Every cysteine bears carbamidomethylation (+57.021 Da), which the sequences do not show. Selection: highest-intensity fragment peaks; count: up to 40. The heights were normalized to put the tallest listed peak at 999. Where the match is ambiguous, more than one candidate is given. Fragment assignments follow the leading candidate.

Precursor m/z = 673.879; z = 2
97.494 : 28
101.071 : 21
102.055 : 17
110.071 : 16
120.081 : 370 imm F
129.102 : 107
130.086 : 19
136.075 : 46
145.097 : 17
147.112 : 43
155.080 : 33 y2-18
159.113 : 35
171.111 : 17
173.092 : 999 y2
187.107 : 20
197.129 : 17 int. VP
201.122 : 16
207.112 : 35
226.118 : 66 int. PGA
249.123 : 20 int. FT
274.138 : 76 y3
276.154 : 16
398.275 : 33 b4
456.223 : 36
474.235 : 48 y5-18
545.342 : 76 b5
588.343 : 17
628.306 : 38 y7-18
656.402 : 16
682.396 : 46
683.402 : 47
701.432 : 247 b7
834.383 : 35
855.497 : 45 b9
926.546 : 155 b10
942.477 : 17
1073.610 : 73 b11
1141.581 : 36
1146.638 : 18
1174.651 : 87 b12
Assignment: KGVLFGVPGAFTPG
Estimated probability: 99%
Modifications: none; Intensity explained: 77%; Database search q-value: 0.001; Measured neutral mass: 1345.743 Da; Termini: one end was not made by the enzyme

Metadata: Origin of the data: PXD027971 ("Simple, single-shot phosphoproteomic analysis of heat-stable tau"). The study's record names Macaca mulatta and Rattus norvegicus. Peptides were generated by digestion with trypsin. These spectra were measured on Q Exactive.